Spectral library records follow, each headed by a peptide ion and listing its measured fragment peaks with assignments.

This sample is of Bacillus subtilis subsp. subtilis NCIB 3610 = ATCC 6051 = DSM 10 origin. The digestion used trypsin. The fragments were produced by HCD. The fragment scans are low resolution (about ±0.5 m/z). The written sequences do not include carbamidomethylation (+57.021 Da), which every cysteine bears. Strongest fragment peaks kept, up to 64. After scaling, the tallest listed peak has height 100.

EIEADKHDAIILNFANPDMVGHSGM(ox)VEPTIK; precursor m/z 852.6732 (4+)
#1 {213.1, 24}
#2 {215.2, 100} (a2)
#3 {225.1, 26} (b2-18)
#4 {227.2, 15}
#5 {228.1, 26}
#6 {234.2, 21}
#7 {243.1, 33} (b2)
#8 {249.2, 17}
#9 {260.0, 24} (y2)
#10 {262.1, 29}
#11 {317.1, 22}
#12 {333.2, 19}
#13 {375.3, 25}
#14 {423.1, 16}
#15 {440.2, 17} (y4-18)
#16 {458.1, 89} (y4)
#17 {459.1, 26} (y4+i)
#18 {460.8, 36}
#19 {475.2, 29}
#20 {496.4, 51}
#21 {505.3, 54} (b9^2)
#22 {518.1, 22}
#23 {536.2, 17}
#24 {538.9, 69} (y15^3)
#25 {548.0, 50}
#26 {552.9, 56}
#27 {561.8, 41} (b10^2)
#28 {576.4, 21}
#29 {587.2, 20} (y5)
#30 {595.8, 21}
#31 {602.0, 17}
#32 {604.1, 16}
#33 {605.1, 21}
#34 {609.2, 16}
#35 {618.3, 29} (b11^2)
#36 {636.1, 16}
#37 {638.1, 16}
#38 {652.1, 17}
#39 {701.5, 23} (y13^2)
#40 {706.2, 16}
#41 {751.2, 17}
#42 {752.7, 27}
#43 {767.2, 17}
#44 {775.4, 28}
#45 {791.4, 16}
#46 {807.3, 49} (y15^2)
#47 {808.1, 23}
#48 {835.1, 22}
#49 {844.0, 33}
#50 {864.4, 38} (y16^2)
#51 {880.5, 28}
#52 {900.2, 36} (y17^2)
#53 {977.4, 16} (y9)
#54 {978.5, 21}
#55 {993.4, 17}
#56 {1009.3, 16} (b9)
#57 {1030.7, 27} (y19^2)
#58 {1031.6, 17}
#59 {1104.4, 24} (b10-18)
#60 {1107.6, 24}
#61 {1122.6, 32} (b10)
#62 {1123.6, 16} (b10+i)
#63 {1171.5, 31} (y11)
#64 {1172.5, 16} (y11+i)
Confidence in the match: 98%

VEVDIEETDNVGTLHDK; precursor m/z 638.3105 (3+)
#1 {201.1, 79} (a2)
#2 {213.1, 15}
#3 {215.2, 13}
#4 {217.1, 14}
#5 {227.2, 19}
#6 {229.2, 89} (b2)
#7 {230.2, 14}
#8 {239.2, 25}
#9 {242.2, 14}
#10 {256.1, 27}
#11 {257.2, 10}
#12 {258.2, 11}
#13 {262.2, 10} (y2)
#14 {274.1, 14}
#15 {275.2, 24}
#16 {284.2, 50}
#17 {285.2, 12}
#18 {326.2, 21}
#19 {328.2, 15} (b3)
#20 {342.1, 16}
#21 {345.2, 17}
#22 {358.2, 11}
#23 {369.2, 16}
#24 {373.1, 16}
#25 {387.1, 18}
#26 {388.2, 34}
#27 {389.1, 11}
#28 {399.2, 25} (y3)
#29 {443.2, 10} (b4)
#30 {454.1, 13}
#31 {457.1, 11}
#32 {508.0, 13}
#33 {512.3, 14} (y4)
#34 {572.3, 14}
#35 {600.3, 69}
#36 {601.3, 31}
#37 {613.4, 12} (y5)
#38 {650.2, 12}
#39 {650.9, 26} (b12^2)
#40 {670.3, 61} (y6)
#41 {671.3, 13} (y6+i)
#42 {692.8, 11}
#43 {701.3, 83} (b13^2)
#44 {737.3, 19}
#45 {738.4, 10}
#46 {749.8, 29}
#47 {758.8, 100}
#48 {769.3, 10} (y7)
#49 {806.3, 18}
#50 {815.3, 86}
#51 {843.1, 10} (y15^2)
#52 {851.4, 16}
#53 {852.4, 12}
#54 {871.9, 38}
#55 {907.5, 23} (y16^2)
#56 {997.4, 12}
#57 {998.4, 19} (y9)
#58 {1014.4, 24}
#59 {1015.5, 27}
#60 {1099.5, 18} (y10)
#61 {1126.5, 10}
#62 {1143.6, 33}
#63 {1144.6, 35} (b10)
#64 {1145.7, 11} (b10+i)
Confidence in the match: 98%

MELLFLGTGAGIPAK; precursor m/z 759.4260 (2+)
#1 {215.1, 9}
#2 {217.1, 8}
#3 {218.1, 11} (y2)
#4 {227.0, 13}
#5 {228.0, 7}
#6 {233.1, 24} (a2)
#7 {243.2, 9}
#8 {244.2, 7}
#9 {245.2, 7}
#10 {261.1, 88} (b2)
#11 {262.1, 17}
#12 {272.2, 11}
#13 {297.2, 6} (y3-18)
#14 {298.3, 6}
#15 {314.6, 8}
#16 {315.2, 100} (y3)
#17 {316.2, 33}
#18 {317.2, 6}
#19 {326.2, 7}
#20 {329.2, 6}
#21 {356.2, 11} (b3-18)
#22 {357.1, 7}
#23 {371.1, 8}
#24 {374.1, 66} (b3)
#25 {375.1, 28}
#26 {400.1, 7}
#27 {428.2, 7} (y4)
#28 {429.2, 7}
#29 {439.2, 9}
#30 {440.2, 7}
#31 {442.2, 7}
#32 {443.2, 6}
#33 {459.1, 9} (a4)
#34 {468.2, 6} (y5-17)
#35 {476.1, 10}
#36 {485.2, 12} (y5)
#37 {486.2, 8}
#38 {487.2, 15} (b4)
#39 {488.2, 11}
#40 {504.1, 8}
#41 {513.1, 8}
#42 {521.2, 9}
#43 {542.3, 7}
#44 {544.2, 8}
#45 {552.2, 8}
#46 {573.5, 8}
#47 {613.2, 10} (y7)
#48 {614.2, 12}
#49 {634.3, 8} (b5)
#50 {635.4, 7}
#51 {699.2, 8}
#52 {715.2, 9}
#53 {742.2, 8}
#54 {743.3, 7}
#55 {771.3, 35} (y9)
#56 {772.3, 40}
#57 {773.3, 6}
#58 {884.5, 18} (y10)
#59 {885.4, 22}
#60 {886.4, 6}
#61 {1031.5, 19} (y11)
#62 {1032.6, 35}
#63 {1033.7, 9}
#64 {1145.6, 10}
Confidence in the match: 99%

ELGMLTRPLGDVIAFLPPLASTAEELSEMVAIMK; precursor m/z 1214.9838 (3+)
#1 {215.2, 4} (a2)
#2 {243.1, 4} (b2)
#3 {278.2, 13} (y2)
#4 {279.1, 3}
#5 {300.2, 3} (b3)
#6 {308.2, 9}
#7 {379.2, 16}
#8 {383.1, 4}
#9 {391.3, 6} (y3)
#10 {431.1, 3} (b4)
#11 {462.3, 11} (y4)
#12 {463.3, 4} (y4+i)
#13 {466.2, 4}
#14 {482.2, 4}
#15 {549.1, 4}
#16 {561.5, 5} (y5)
#17 {567.3, 3}
#18 {592.5, 11} (b11^2)
#19 {604.5, 10}
#20 {612.7, 7}
#21 {613.8, 5}
#22 {627.7, 9}
#23 {628.9, 4}
#24 {633.2, 8}
#25 {638.3, 4}
#26 {640.2, 3}
#27 {642.1, 40} (b12^2)
#28 {669.4, 4}
#29 {677.6, 6}
#30 {679.3, 5}
#31 {684.3, 4}
#32 {685.3, 5}
#33 {689.3, 4}
#34 {692.3, 4} (y6)
#35 {693.2, 3}
#36 {698.8, 28} (b13^2)
#37 {719.5, 3}
#38 {725.5, 7}
#39 {728.7, 10}
#40 {734.3, 47} (b14^2)
#41 {742.2, 3}
#42 {751.2, 7}
#43 {758.1, 4}
#44 {764.1, 5}
#45 {767.4, 4}
#46 {801.4, 5} (b7)
#47 {808.0, 19}
#48 {821.2, 3}
#49 {864.6, 3}
#50 {896.4, 5}
#51 {897.5, 3}
#52 {908.4, 6} (y8)
#53 {910.8, 7}
#54 {941.4, 4}
#55 {950.7, 5}
#56 {959.1, 100} (y18^2)
#57 {960.1, 100}
#58 {1009.5, 4}
#59 {1010.5, 3}
#60 {1021.5, 3} (y9)
#61 {1151.6, 3}
#62 {1183.6, 6} (b11)
#63 {1184.6, 8}
#64 {1185.7, 3}
Confidence in the match: 99%

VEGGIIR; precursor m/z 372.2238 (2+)
#1 {201.1, 35} (a2)
#2 {202.2, 2}
#3 {204.1, 1}
#4 {214.1, 2}
#5 {215.1, 2}
#6 {226.1, 1}
#7 {228.1, 8}
#8 {229.2, 13} (b2)
#9 {230.2, 1}
#10 {242.1, 2}
#11 {243.1, 1}
#12 {244.1, 3}
#13 {271.2, 10} (y2-17)
#14 {272.4, 2}
#15 {285.1, 1}
#16 {286.1, 2} (b3)
#17 {288.2, 9} (y2)
#18 {311.2, 5}
#19 {313.2, 2}
#20 {328.0, 2}
#21 {329.1, 2}
#22 {339.1, 2}
#23 {341.1, 2}
#24 {354.2, 2}
#25 {355.2, 3}
#26 {356.1, 3}
#27 {357.2, 3}
#28 {401.2, 2}
#29 {458.2, 5} (y4)
#30 {470.1, 1}
#31 {498.3, 3} (y5-17)
#32 {515.2, 100} (y5)
#33 {516.2, 15} (y5+i)
#34 {541.2, 1}
#35 {559.2, 3}
#36 {626.3, 8} (y6-18)
#37 {627.3, 2}
#38 {644.2, 52} (y6)
#39 {645.2, 9} (y6+i)
Confidence in the match: 99%